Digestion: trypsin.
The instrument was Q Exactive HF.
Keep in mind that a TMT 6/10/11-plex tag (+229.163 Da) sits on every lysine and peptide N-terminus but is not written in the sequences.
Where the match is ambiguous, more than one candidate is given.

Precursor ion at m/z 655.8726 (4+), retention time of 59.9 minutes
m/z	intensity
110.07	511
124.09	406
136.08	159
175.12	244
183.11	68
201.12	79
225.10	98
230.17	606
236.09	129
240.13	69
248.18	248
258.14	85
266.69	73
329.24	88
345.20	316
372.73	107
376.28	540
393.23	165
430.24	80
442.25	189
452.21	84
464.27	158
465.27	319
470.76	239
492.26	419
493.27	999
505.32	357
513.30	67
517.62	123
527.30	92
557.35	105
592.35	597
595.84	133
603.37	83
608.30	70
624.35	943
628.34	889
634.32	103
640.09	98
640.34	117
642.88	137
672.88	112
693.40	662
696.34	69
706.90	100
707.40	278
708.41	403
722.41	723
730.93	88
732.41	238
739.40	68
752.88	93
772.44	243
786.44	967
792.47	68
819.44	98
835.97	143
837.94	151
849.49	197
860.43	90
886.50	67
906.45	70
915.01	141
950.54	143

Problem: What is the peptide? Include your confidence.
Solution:
#1 VLDRPGPPEGPVQVTGVTSEK (secure, 99%)

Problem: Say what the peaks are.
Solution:
m/z 183.11: VT-H2O internal
m/z 201.12: VT internal
m/z 230.17: whole tag
m/z 240.13: VTG-H2O internal
m/z 258.14: VTG internal
m/z 329.24: b1
m/z 376.28: y1
m/z 505.32: y2
m/z 557.35: b3
m/z 592.35: y3
m/z 595.84: b9++
m/z 608.30: PEGPVQ internal
m/z 624.35: b10++
m/z 672.88: b11++
m/z 693.40: y4
m/z 706.90: y12-H2O++
m/z 707.40: y12-NH3++
m/z 722.41: b12++
m/z 786.44: b13++
m/z 792.47: y5
m/z 835.97: b14++
m/z 849.49: y6
m/z 886.50: b15++
m/z 915.01: b16++
m/z 950.54: y7

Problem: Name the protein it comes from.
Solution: Titin (TTN, A0A5F5PKC5), residues 24605 to 24625.

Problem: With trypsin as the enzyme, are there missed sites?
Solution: The peptide contains none.

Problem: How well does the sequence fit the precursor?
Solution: The error is -0.9 ppm relative to the theoretical m/z of 655.8732.